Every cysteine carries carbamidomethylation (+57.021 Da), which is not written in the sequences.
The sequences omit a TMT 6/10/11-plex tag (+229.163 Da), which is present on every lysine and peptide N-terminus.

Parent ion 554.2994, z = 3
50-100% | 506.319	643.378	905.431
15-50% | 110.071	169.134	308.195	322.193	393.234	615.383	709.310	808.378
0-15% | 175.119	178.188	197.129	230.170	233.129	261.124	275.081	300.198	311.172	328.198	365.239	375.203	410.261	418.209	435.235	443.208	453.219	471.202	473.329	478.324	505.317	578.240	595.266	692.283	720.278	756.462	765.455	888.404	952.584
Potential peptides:
1. YLHIPVNCPYR (confidence 99%)
Modifications: only the fixed ones
Elemental formula: C74[13C]4H118N19[15N]O18S
Calculated mass: 1659.8758 Da
Precursor error: +0.3 ppm
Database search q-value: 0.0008
Protein match: Catalase (CAT, P04040)
Residues: 370-380
Organism: Homo sapiens
Peptide ends: one end was not made by the enzyme
Order not fixed by the main ion series: P9-Y10
Interpreted peaks: 110.071: immonium H; 169.134: internal PV-CO; 175.119: y(1); 197.129: internal PV; 230.170: tag ion; 233.129: internal PY-CO; 261.124: internal PY; 275.081: internal NC; 311.172: internal PVN; 322.193: b(3) 2+; 365.239: a(1); 393.234: b(1); 418.209: y(3)-NH3; 435.235: y(3); 453.219: y(7) 2+; 471.202: internal PVNC; 478.324: a(2); 506.319: b(2); 578.240: y(4)-NH3; 595.266: y(4); 615.383: a(3); 643.378: b(3); 692.283: y(5)-NH3; 709.310: y(5); 756.462: b(4); 808.378: y(6); 888.404: y(7)-NH3; 905.431: y(7); 952.584: b(6)

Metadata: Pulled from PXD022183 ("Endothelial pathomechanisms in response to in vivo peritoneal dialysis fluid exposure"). Taxonomy: Homo sapiens. The proteins were cleaved with trypsin. The mass spectrometer used was Q Exactive, with HCD as the fragmentation method.